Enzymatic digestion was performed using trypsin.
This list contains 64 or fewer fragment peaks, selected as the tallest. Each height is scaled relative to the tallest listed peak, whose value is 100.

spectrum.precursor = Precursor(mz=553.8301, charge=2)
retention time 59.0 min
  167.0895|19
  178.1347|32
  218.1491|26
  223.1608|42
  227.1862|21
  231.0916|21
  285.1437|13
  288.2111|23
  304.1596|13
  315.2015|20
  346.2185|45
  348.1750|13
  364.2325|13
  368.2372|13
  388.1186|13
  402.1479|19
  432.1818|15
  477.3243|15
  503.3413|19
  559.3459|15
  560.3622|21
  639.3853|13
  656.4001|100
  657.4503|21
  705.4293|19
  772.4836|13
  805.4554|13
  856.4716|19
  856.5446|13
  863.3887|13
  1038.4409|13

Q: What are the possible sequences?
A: HLIIVESPAK (99%)

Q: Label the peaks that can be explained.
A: 218.15 -> y2; 315.20 -> y3; 346.22 -> b3-H2O; 364.23 -> b3; 705.43 -> b6

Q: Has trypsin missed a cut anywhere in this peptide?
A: No, none.